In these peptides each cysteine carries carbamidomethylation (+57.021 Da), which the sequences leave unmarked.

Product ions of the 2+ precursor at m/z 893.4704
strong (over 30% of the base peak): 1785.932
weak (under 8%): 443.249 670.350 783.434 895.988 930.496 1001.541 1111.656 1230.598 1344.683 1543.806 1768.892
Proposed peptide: LEK[Lactyl]INDAFLHVMQR (low, 40%) / anything else (low, 60%)
Matched peaks: b3+ at 443.25; y5+ at 670.35; y6+ at 783.43; y7+ at 930.50; y8+ at 1001.54; y10+ at 1230.60; y12+ at 1543.81; parent+ at 1785.93

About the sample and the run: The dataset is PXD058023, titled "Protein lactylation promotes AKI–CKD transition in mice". The sample derives from Mus musculus. Kidney tissue ground in liquid nitrogen and lysed in 8 M urea with deacetylase inhibitors (NAM, TSA). Proteins reduced with DTT, alkylated with iodoacetamide and digested with trypsin. Lactyl-lysine peptides enriched, analysed by LC-MS/MS on a timsTOF Pro. Sample conditions: material: kidney. Digest: trypsin. Mass spectrometer used: timsTOF Pro. Fragments with a clear isotope pattern were recalculated as singly charged ions.